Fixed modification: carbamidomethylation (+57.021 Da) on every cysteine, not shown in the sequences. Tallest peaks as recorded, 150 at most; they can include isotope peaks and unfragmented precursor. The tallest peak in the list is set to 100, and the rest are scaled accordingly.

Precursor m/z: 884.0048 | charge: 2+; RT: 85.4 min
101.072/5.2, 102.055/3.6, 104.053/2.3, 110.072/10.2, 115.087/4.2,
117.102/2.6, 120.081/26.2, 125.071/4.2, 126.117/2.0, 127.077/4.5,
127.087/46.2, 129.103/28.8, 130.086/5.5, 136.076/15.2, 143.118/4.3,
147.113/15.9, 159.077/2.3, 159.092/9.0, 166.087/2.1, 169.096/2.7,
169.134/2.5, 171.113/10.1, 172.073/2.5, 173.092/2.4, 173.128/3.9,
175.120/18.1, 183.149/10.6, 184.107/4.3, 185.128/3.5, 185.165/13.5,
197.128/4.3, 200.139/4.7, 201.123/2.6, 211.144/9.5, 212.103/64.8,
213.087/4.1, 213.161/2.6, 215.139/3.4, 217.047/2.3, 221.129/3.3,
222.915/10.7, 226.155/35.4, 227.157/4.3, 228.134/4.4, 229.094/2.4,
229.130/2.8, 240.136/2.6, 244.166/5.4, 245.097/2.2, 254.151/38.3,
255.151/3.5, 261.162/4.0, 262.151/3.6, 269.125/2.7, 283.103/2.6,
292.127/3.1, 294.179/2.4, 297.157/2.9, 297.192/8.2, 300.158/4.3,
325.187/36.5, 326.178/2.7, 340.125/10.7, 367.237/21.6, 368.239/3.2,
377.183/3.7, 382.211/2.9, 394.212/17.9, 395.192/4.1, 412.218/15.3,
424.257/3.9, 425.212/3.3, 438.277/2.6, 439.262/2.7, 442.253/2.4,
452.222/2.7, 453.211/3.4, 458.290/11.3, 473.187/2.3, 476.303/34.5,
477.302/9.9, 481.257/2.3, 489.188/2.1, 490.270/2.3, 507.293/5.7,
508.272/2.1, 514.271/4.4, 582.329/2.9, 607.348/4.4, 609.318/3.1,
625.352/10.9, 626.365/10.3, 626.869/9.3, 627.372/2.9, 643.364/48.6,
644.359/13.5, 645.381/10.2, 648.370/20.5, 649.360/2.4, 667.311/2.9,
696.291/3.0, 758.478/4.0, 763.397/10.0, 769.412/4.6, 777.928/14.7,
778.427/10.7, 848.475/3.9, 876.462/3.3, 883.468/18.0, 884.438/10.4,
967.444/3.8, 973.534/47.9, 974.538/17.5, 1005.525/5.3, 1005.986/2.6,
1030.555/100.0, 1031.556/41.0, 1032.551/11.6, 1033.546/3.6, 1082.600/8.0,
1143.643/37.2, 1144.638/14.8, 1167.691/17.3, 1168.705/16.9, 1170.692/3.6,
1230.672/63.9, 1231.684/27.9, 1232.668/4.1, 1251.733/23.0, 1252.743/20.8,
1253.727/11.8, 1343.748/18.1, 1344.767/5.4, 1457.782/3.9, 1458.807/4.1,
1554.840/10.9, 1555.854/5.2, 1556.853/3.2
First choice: VLPNLSLGPIDSSVLSR
Estimated probability: 0.99
Close rivals: none
Formula: C78H135N21O25
Precursor error: +0.7 ppm
Explained intensity: 38%
Cleavages seen: 11 of 16
Source protein: Monoglyceride lipase (MGLL, Q99685)
Protein's organism: Homo sapiens
Order taken from the database: V1-L2, P9-I10, S12-L15
Peak identities:
1030.56 → y10
1230.67 → y12
973.53 → y9
1031.56 → y10 isotope
1143.64 → y11
325.19 → int(LPN)
1231.68 → y12 isotope
648.37 → y6
1343.75 → y13
175.12 → y1
974.54 → y9 isotope
412.22 → int(PNLS)
1144.64 → y11 isotope
777.93 → y15²⁺
185.17 → a2
1032.55 → y10 2nd isotope
1554.84 → y15
778.43 → y15²⁺ isotope
763.40 → y7
1555.85 → y15 isotope
769.41 → y15-NH3²⁺
607.35 → b6-NH3
424.26 → b4
1457.78 → y14
1033.55 → y10 3rd isotope
262.15 → y2
1556.85 → y15 2nd isotope
582.33 → int(PNLSLG)
213.16 → b2

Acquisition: Organism: Homo sapiens. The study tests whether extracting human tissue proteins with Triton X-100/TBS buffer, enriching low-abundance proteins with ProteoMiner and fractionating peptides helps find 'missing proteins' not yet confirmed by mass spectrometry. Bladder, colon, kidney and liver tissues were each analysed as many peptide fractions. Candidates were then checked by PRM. Sample details: material: liver tissue; method: LC-MS/MS, Q Exactive HF. Peptides were fragmented with HCD.